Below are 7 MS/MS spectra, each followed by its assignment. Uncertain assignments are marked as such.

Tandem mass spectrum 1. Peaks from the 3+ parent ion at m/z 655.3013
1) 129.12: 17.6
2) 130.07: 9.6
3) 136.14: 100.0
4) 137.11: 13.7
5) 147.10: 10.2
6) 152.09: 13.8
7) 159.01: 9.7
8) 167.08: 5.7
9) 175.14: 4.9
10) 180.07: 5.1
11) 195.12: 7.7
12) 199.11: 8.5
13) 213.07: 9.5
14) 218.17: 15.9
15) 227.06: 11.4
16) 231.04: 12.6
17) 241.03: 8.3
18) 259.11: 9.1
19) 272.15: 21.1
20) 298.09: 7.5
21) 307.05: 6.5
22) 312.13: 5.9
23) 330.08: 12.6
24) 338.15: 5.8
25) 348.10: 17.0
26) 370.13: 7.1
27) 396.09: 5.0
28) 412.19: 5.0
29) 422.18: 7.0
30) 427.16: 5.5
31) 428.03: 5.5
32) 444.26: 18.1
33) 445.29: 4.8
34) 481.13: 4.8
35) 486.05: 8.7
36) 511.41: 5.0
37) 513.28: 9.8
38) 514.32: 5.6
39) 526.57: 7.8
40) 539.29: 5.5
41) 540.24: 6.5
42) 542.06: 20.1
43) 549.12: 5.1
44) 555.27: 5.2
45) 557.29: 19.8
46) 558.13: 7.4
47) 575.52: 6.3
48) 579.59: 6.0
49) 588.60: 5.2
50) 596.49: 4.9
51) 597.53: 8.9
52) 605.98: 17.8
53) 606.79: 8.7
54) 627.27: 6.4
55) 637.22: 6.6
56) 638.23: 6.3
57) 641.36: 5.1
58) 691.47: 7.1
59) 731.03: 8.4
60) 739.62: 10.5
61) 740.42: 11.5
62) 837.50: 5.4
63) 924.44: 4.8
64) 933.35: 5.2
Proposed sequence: EEEPEAEKS[+79.9663]PVKSPEAK (0.70); EEEPEAEKSPVKS[+79.9663]PEAK (0.30)
Taxon: Mus musculus
Explained peaks, taking the likeliest candidate:
1) 129.12: 17.6 y1-H2O
2) 130.07: 9.6 ?
3) 136.14: 100.0 ?
4) 137.11: 13.7 ?
5) 147.10: 10.2 y1
6) 152.09: 13.8 ?
7) 159.01: 9.7 ?
8) 167.08: 5.7 ?
9) 175.14: 4.9 ?
10) 180.07: 5.1 ?
11) 195.12: 7.7 ?
12) 199.11: 8.5 ?
13) 213.07: 9.5 ?
14) 218.17: 15.9 y2
15) 227.06: 11.4 ?
16) 231.04: 12.6 a2
17) 241.03: 8.3 b2-H2O
18) 259.11: 9.1 b2
19) 272.15: 21.1 ?
20) 298.09: 7.5 ?
21) 307.05: 6.5 ?
22) 312.13: 5.9 ?
23) 330.08: 12.6 y3-NH3 or y6++
24) 338.15: 5.8 ?
25) 348.10: 17.0 ?
26) 370.13: 7.1 b3-H2O
27) 396.09: 5.0 ?
28) 412.19: 5.0 ?
29) 422.18: 7.0 ?
30) 427.16: 5.5 ?
31) 428.03: 5.5 ?
32) 444.26: 18.1 y4
33) 445.29: 4.8 y4 M+1
34) 481.13: 4.8 ?
35) 486.05: 8.7 ?
36) 511.41: 5.0 ?
37) 513.28: 9.8 y5-H2O
38) 514.32: 5.6 ?
39) 526.57: 7.8 ?
40) 539.29: 5.5 ?
41) 540.24: 6.5 ?
42) 542.06: 20.1 ?
43) 549.12: 5.1 ?
44) 555.27: 5.2 ?
45) 557.29: 19.8 ?
46) 558.13: 7.4 ?
47) 575.52: 6.3 ?
48) 579.59: 6.0 ?
49) 588.60: 5.2 ?
50) 596.49: 4.9 ?
51) 597.53: 8.9 ?
52) 605.98: 17.8 ?
53) 606.79: 8.7 ?
54) 627.27: 6.4 ?
55) 637.22: 6.6 ?
56) 638.23: 6.3 ?
57) 641.36: 5.1 y6-H2O
58) 691.47: 7.1 y13-H3PO4++
59) 731.03: 8.4 ?
60) 739.62: 10.5 ?
61) 740.42: 11.5 y13++ or y7-H2O
62) 837.50: 5.4 ?
63) 924.44: 4.8 ?
64) 933.35: 5.2 ?

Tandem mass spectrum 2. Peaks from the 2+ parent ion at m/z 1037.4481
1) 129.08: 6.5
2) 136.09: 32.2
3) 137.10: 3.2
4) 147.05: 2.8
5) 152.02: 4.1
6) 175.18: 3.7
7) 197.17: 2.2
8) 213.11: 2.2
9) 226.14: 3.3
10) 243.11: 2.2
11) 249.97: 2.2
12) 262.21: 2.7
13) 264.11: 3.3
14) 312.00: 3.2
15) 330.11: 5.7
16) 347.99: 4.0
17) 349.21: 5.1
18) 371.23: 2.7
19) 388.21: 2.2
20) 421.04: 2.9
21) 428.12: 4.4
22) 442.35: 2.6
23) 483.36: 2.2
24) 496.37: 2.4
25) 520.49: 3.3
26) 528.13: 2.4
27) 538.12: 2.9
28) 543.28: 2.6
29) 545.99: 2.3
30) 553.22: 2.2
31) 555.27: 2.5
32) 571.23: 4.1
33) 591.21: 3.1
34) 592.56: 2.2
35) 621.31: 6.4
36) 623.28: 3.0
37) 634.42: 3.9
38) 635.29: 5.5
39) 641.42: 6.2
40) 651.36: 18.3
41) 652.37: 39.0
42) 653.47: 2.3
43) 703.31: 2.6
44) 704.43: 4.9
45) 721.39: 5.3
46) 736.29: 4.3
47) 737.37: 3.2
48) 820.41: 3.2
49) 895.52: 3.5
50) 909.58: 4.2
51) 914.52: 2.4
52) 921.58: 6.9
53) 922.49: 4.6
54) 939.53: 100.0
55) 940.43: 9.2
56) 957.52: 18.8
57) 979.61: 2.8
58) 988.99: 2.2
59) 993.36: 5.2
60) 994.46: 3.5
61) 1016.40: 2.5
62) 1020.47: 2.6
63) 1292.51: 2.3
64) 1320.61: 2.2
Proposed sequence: not identified

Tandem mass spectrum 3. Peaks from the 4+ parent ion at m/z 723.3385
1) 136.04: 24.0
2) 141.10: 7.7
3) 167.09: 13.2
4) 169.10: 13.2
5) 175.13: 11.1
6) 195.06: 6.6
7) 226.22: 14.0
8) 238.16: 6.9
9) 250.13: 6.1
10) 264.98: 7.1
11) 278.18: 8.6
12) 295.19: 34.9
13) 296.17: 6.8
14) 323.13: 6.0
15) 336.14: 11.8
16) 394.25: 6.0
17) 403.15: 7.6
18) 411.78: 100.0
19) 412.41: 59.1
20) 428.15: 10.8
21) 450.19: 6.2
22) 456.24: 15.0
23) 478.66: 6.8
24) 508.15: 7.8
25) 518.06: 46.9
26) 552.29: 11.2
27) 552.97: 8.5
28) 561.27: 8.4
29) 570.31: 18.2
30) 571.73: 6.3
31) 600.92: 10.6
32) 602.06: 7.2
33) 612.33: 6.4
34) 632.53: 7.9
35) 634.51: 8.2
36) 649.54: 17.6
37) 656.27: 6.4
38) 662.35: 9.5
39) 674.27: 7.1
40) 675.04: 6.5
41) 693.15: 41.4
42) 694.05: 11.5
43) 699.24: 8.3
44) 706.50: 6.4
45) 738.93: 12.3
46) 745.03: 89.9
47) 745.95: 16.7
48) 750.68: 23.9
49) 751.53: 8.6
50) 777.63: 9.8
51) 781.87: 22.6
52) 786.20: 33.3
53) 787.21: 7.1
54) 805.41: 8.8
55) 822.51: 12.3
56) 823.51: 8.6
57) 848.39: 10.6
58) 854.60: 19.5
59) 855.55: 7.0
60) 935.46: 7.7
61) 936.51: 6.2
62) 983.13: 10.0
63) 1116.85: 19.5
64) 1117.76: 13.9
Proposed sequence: APS[+79.9663]PQPGLGSIHADSPPS[+79.9663]PDPIRPPSR (0.95)
PTMs: phosphorylation on S3 and phosphorylation on S18 | Taxon: Mus musculus
Explained peaks:
1) 136.04: 24.0 ?
2) 141.10: 7.7 a2
3) 167.09: 13.2 ?
4) 169.10: 13.2 b2
5) 175.13: 11.1 y1
6) 195.06: 6.6 ?
7) 226.22: 14.0 ?
8) 238.16: 6.9 b3-H3PO4
9) 250.13: 6.1 ?
10) 264.98: 7.1 ?
11) 278.18: 8.6 ?
12) 295.19: 34.9 ?
13) 296.17: 6.8 ?
14) 323.13: 6.0 ?
15) 336.14: 11.8 b3
16) 394.25: 6.0 ?
17) 403.15: 7.6 ?
18) 411.78: 100.0 y7++
19) 412.41: 59.1 ?
20) 428.15: 10.8 ?
21) 450.19: 6.2 ?
22) 456.24: 15.0 y4
23) 478.66: 6.8 ?
24) 508.15: 7.8 ?
25) 518.06: 46.9 y9++
26) 552.29: 11.2 y10-H3PO4++
27) 552.97: 8.5 ?
28) 561.27: 8.4 b5
29) 570.31: 18.2 ?
30) 571.73: 6.3 ?
31) 600.92: 10.6 y11-H3PO4++
32) 602.06: 7.2 ?
33) 612.33: 6.4 y5
34) 632.53: 7.9 ?
35) 634.51: 8.2 ?
36) 649.54: 17.6 ?
37) 656.27: 6.4 b14-H3PO4++
38) 662.35: 9.5 ?
39) 674.27: 7.1 ?
40) 675.04: 6.5 ?
41) 693.15: 41.4 y13-H3PO4++
42) 694.05: 11.5 ?
43) 699.24: 8.3 ?
44) 706.50: 6.4 ?
45) 738.93: 12.3 ?
46) 745.03: 89.9 y21+++ or y22-H3PO4+++
47) 745.95: 16.7 ?
48) 750.68: 23.9 y14-H3PO4++
49) 751.53: 8.6 ?
50) 777.63: 9.8 y22+++
51) 781.87: 22.6 ?
52) 786.20: 33.3 y15-H3PO4++
53) 787.21: 7.1 ?
54) 805.41: 8.8 y7-NH3
55) 822.51: 12.3 y7
56) 823.51: 8.6 ?
57) 848.39: 10.6 ?
58) 854.60: 19.5 y16-H3PO4++
59) 855.55: 7.0 ?
60) 935.46: 7.7 ?
61) 936.51: 6.2 ?
62) 983.13: 10.0 y19-H3PO4++
63) 1116.85: 19.5 y22-H3PO4++ or y21++
64) 1117.76: 13.9 ?

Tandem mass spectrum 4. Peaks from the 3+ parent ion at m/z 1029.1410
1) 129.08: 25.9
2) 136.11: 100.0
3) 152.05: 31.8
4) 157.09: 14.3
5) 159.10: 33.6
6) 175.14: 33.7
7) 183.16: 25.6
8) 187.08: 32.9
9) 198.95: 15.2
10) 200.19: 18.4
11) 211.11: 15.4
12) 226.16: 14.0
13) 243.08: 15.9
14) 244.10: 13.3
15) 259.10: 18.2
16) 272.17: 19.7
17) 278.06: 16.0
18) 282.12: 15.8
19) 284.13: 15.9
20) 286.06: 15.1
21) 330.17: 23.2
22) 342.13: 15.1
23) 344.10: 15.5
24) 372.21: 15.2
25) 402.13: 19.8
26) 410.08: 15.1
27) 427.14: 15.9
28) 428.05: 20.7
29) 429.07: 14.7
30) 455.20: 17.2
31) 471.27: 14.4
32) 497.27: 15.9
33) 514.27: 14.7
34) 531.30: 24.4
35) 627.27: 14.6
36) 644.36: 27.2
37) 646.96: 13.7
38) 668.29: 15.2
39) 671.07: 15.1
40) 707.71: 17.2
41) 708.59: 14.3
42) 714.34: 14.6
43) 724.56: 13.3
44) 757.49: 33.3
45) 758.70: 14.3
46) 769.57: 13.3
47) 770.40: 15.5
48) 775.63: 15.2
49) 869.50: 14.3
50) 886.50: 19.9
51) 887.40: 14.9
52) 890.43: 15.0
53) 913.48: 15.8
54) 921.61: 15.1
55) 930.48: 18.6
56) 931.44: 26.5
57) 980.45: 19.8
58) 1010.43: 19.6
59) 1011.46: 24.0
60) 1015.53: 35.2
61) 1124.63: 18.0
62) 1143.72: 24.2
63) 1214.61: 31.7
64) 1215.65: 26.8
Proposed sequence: no confident match

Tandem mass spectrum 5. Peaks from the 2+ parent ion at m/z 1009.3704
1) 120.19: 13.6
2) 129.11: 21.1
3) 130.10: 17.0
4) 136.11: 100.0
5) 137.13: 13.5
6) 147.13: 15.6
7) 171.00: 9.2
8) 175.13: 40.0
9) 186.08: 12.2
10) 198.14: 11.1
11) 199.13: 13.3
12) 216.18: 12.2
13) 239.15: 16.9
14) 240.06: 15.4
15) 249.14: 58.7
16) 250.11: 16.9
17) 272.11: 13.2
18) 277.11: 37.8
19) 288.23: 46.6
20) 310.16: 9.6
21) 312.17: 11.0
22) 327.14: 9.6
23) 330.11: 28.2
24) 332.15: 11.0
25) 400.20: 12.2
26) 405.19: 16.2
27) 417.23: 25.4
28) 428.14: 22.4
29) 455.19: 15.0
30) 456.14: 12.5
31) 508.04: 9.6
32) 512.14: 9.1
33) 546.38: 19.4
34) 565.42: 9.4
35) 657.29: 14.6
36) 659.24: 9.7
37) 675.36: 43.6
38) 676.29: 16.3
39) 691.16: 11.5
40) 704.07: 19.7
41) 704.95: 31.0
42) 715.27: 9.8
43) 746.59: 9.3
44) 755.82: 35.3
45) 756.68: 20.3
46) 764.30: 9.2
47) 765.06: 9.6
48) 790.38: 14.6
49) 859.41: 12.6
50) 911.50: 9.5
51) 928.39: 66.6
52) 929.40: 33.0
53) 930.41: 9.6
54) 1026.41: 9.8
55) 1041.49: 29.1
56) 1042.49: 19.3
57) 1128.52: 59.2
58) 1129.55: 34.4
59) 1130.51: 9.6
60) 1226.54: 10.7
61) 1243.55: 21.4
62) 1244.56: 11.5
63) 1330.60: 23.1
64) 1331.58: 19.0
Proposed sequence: FEQSSDSIS[+79.9663]S[+79.9663]DEEELR (0.30); FEQSS[+79.9663]DSISS[+79.9663]DEEELR (0.20); FEQS[+79.9663]SDSISS[+79.9663]DEEELR (0.20); FEQSS[+79.9663]DSIS[+79.9663]SDEEELR (0.05)
Explained peaks, taking the likeliest candidate:
1) 120.19: 13.6 ?
2) 129.11: 21.1 ?
3) 130.10: 17.0 ?
4) 136.11: 100.0 ?
5) 137.13: 13.5 ?
6) 147.13: 15.6 ?
7) 171.00: 9.2 ?
8) 175.13: 40.0 y1
9) 186.08: 12.2 ?
10) 198.14: 11.1 ?
11) 199.13: 13.3 ?
12) 216.18: 12.2 ?
13) 239.15: 16.9 ?
14) 240.06: 15.4 ?
15) 249.14: 58.7 a2
16) 250.11: 16.9 ?
17) 272.11: 13.2 ?
18) 277.11: 37.8 b2
19) 288.23: 46.6 y2
20) 310.16: 9.6 ?
21) 312.17: 11.0 ?
22) 327.14: 9.6 ?
23) 330.11: 28.2 ?
24) 332.15: 11.0 ?
25) 400.20: 12.2 y3-NH3
26) 405.19: 16.2 b3
27) 417.23: 25.4 y3
28) 428.14: 22.4 ?
29) 455.19: 15.0 ?
30) 456.14: 12.5 ?
31) 508.04: 9.6 ?
32) 512.14: 9.1 ?
33) 546.38: 19.4 y4
34) 565.42: 9.4 ?
35) 657.29: 14.6 y5-H2O
36) 659.24: 9.7 ?
37) 675.36: 43.6 y5
38) 676.29: 16.3 ?
39) 691.16: 11.5 ?
40) 704.07: 19.7 ?
41) 704.95: 31.0 ?
42) 715.27: 9.8 ?
43) 746.59: 9.3 ?
44) 755.82: 35.3 ?
45) 756.68: 20.3 ?
46) 764.30: 9.2 b7-NH3
47) 765.06: 9.6 ?
48) 790.38: 14.6 y6
49) 859.41: 12.6 y7-H3PO4
50) 911.50: 9.5 ?
51) 928.39: 66.6 ?
52) 929.40: 33.0 ?
53) 930.41: 9.6 ?
54) 1026.41: 9.8 y8-H3PO4
55) 1041.49: 29.1 ?
56) 1042.49: 19.3 ?
57) 1128.52: 59.2 ?
58) 1129.55: 34.4 ?
59) 1130.51: 9.6 ?
60) 1226.54: 10.7 y10-H3PO4
61) 1243.55: 21.4 ?
62) 1244.56: 11.5 ?
63) 1330.60: 23.1 ?
64) 1331.58: 19.0 ?

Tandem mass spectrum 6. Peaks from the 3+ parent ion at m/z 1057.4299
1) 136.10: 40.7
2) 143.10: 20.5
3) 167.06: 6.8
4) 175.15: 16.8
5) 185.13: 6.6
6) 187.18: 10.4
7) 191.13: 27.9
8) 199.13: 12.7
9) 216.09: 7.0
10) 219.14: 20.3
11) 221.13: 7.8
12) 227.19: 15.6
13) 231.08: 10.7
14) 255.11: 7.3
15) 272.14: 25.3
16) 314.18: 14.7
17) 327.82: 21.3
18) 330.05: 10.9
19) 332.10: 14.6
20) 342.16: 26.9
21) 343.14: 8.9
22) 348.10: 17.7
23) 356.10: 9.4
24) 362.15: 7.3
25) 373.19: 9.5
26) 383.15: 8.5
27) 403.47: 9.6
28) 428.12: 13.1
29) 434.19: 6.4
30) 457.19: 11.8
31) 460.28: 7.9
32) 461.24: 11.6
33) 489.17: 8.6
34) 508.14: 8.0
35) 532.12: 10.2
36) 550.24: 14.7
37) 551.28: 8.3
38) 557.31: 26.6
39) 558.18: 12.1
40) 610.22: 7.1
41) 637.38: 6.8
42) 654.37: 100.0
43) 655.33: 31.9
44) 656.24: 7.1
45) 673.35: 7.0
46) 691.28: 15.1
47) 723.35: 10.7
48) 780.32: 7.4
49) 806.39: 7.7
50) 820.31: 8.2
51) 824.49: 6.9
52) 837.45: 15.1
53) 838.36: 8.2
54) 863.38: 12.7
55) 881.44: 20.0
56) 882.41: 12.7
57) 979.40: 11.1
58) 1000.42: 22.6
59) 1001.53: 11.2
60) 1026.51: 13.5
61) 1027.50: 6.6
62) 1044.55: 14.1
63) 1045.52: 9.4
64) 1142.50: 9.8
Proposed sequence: unknown

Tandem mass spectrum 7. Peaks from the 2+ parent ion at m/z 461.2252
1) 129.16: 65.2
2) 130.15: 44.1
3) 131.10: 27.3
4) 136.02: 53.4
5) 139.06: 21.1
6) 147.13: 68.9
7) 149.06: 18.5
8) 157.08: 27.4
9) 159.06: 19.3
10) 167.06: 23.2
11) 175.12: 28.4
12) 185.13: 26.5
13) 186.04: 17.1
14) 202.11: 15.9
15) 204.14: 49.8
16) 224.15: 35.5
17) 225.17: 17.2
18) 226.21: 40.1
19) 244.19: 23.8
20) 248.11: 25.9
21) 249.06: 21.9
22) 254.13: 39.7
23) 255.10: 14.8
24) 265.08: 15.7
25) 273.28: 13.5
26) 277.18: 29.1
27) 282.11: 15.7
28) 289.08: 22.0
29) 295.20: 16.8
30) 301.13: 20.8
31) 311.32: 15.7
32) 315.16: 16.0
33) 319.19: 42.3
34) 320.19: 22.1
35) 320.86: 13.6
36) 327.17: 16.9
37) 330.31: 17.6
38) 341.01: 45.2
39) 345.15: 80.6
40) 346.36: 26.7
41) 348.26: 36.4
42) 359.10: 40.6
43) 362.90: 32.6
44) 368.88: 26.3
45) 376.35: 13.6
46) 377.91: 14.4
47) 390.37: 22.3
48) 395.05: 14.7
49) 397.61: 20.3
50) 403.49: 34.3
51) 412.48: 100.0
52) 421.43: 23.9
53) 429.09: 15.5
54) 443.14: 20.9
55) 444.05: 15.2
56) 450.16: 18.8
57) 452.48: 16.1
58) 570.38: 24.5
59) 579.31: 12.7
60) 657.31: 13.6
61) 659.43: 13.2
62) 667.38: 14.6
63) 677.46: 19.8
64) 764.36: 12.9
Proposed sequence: S[+79.9663]PSPKPTK (0.75); SPS[+79.9663]PKPTK (0.25)
Taxon: Mus musculus
Explained peaks, taking the likeliest candidate:
1) 129.16: 65.2 y1-H2O
2) 130.15: 44.1 ?
3) 131.10: 27.3 ?
4) 136.02: 53.4 ?
5) 139.06: 21.1 ?
6) 147.13: 68.9 y1
7) 149.06: 18.5 ?
8) 157.08: 27.4 ?
9) 159.06: 19.3 ?
10) 167.06: 23.2 b2-H3PO4
11) 175.12: 28.4 ?
12) 185.13: 26.5 ?
13) 186.04: 17.1 ?
14) 202.11: 15.9 ?
15) 204.14: 49.8 ?
16) 224.15: 35.5 ?
17) 225.17: 17.2 ?
18) 226.21: 40.1 ?
19) 244.19: 23.8 ?
20) 248.11: 25.9 y2
21) 249.06: 21.9 ?
22) 254.13: 39.7 b3-H3PO4
23) 255.10: 14.8 ?
24) 265.08: 15.7 b2
25) 273.28: 13.5 ?
26) 277.18: 29.1 ?
27) 282.11: 15.7 ?
28) 289.08: 22.0 ?
29) 295.20: 16.8 ?
30) 301.13: 20.8 ?
31) 311.32: 15.7 ?
32) 315.16: 16.0 ?
33) 319.19: 42.3 ?
34) 320.19: 22.1 ?
35) 320.86: 13.6 ?
36) 327.17: 16.9 y3-H2O
37) 330.31: 17.6 ?
38) 341.01: 45.2 ?
39) 345.15: 80.6 y3
40) 346.36: 26.7 ?
41) 348.26: 36.4 ?
42) 359.10: 40.6 ?
43) 362.90: 32.6 ?
44) 368.88: 26.3 ?
45) 376.35: 13.6 ?
46) 377.91: 14.4 y7++
47) 390.37: 22.3 ?
48) 395.05: 14.7 ?
49) 397.61: 20.3 ?
50) 403.49: 34.3 ?
51) 412.48: 100.0 precursor-H3PO4++
52) 421.43: 23.9 ?
53) 429.09: 15.5 ?
54) 443.14: 20.9 ?
55) 444.05: 15.2 ?
56) 450.16: 18.8 ?
57) 452.48: 16.1 precursor-H2O++
58) 570.38: 24.5 y5
59) 579.31: 12.7 ?
60) 657.31: 13.6 y6
61) 659.43: 13.2 ?
62) 667.38: 14.6 ?
63) 677.46: 19.8 b7-H3PO4
64) 764.36: 12.9 ?

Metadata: Organism: Mus musculus. Data acquired on Orbitrap Fusion Lumos. The fragment scans are low resolution (about ±0.5 m/z).